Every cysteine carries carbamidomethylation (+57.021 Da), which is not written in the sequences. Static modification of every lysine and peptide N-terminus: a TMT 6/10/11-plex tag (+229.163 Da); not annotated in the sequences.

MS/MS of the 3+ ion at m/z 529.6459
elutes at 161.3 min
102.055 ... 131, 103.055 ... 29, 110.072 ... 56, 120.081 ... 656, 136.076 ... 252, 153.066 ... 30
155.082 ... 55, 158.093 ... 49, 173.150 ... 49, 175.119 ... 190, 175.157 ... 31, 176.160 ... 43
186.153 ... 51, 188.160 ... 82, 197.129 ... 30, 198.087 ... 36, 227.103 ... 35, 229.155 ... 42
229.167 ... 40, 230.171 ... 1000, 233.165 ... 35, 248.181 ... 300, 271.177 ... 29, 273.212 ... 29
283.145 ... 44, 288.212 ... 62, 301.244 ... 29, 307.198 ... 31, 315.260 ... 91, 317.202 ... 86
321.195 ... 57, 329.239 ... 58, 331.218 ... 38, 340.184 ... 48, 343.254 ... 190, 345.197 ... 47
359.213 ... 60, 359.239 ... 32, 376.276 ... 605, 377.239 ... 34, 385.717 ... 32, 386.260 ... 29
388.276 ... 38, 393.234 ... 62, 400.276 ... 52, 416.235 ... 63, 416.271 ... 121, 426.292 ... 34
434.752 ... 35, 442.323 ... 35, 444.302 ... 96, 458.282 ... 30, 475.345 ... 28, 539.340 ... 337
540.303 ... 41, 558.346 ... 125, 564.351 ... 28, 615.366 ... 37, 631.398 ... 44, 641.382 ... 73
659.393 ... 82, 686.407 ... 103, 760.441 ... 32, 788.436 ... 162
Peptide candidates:
  LTNTEIFYK | firm
Ions assigned: 102.055 -> Imm-E, 120.081 -> Imm-F, 136.076 -> Imm-Y, 230.171 -> whole tag, 315.260 -> a1, 343.254 -> b1, 376.276 -> y1, 426.292 -> b2-H2O, 444.302 -> b2, 539.340 -> y2, 558.346 -> b3, 631.398 -> a4, 641.382 -> b4-H2O, 659.393 -> b4, 686.407 -> y3, 760.441 -> a5, 788.436 -> b5

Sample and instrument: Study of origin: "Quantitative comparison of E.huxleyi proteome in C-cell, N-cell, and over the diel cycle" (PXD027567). Sample species: Emiliania huxleyi. Cleaved with trypsin. Precursors were fragmented using HCD; instrument: Q Exactive HF.